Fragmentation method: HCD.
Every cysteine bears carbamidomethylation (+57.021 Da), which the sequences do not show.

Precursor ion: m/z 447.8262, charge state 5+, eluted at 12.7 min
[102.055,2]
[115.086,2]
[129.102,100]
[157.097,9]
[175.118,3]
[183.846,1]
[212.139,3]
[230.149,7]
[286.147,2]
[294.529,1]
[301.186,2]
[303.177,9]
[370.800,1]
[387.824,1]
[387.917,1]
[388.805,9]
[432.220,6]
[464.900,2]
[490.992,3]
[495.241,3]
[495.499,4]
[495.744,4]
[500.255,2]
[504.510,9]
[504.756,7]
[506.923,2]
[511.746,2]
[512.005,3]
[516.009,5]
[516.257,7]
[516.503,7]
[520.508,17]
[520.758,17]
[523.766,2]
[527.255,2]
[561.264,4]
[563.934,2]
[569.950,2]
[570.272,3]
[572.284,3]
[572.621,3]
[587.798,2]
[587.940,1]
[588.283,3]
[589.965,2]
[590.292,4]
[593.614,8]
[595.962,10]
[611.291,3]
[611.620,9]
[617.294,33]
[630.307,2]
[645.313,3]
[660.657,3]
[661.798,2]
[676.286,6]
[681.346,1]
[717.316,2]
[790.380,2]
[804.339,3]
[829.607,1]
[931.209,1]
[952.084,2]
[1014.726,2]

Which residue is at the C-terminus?
The residue is arginine (R).

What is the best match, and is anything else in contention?
1) GVTKAAEKQM[Oxidation]KDKQDEEQR	very high

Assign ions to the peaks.
102.055 imm. E, 129.102 a(2), 157.097 b(2), 175.118 y(1), 230.149 a(3), 286.147 y(2)-NH3, 301.186 int(TKA), 303.177 y(2), 432.220 y(3), 561.264 y(4), 588.283 y(9)²⁺, 593.614 y(14)³⁺, 617.294 y(15)³⁺, 661.798 y(10)²⁺, 676.286 y(5), 717.316 y(11)-NH3²⁺, 804.339 y(6)